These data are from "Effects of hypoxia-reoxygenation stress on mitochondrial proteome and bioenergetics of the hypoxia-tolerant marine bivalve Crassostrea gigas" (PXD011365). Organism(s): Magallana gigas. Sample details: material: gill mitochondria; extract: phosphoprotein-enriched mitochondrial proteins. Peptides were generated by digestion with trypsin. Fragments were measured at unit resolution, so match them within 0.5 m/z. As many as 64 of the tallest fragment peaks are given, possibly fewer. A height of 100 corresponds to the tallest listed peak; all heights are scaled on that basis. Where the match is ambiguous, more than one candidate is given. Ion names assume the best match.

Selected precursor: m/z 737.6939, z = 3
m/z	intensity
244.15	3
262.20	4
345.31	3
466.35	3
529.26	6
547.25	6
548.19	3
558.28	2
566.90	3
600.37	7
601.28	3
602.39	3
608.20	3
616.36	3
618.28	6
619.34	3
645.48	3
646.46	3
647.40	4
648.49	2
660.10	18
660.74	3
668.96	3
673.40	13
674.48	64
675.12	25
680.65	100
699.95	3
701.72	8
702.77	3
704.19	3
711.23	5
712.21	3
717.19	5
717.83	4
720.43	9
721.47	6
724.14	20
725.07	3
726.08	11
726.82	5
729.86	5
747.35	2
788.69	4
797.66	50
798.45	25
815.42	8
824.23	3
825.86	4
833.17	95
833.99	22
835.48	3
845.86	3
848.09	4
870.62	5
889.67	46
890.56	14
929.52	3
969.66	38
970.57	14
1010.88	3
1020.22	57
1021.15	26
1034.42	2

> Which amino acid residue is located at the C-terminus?
K = lysine.

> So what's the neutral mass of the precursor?
It comes to 2210.060 Da, via (m/z − 1.00728) × 3.

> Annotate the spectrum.
566.90 is y10^2, 616.36 is y11^2 +V, 673.40 is y12^2 +N, 724.14 is y13^2 +T, 797.66 is y14^2 +F, 833.17 is y15^2 +A, 889.67 is y16^2 +L, 969.66 is y17^2 +C(+57.02), 1020.22 is y18^2 +T, 680.65 is y18^3, 547.25 is b5, 618.28 is b6 +A, 244.15 is y2-NH3, 529.26 is b5-H2O, 600.37 is b6-H2O, 747.35 is b7-H2O, 548.19 is b5 isotope, 601.28 is b6-H2O isotope

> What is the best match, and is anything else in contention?
TATC(+57.02)LAFTNVNSEDKNALNK
Assignment confidence: 0.99

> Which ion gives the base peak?
Peak at m/z 680.65, assigned y18^3: the last 18 residues (TCLAFTNVNSEDKNALNK), charge 3+.

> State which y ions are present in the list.
y10, y11, y12, y13, y14, y15, y16, y17 and y18.

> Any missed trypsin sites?
Cleavage did not occur after K15; the total is 1.

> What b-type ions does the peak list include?
b5 and b6.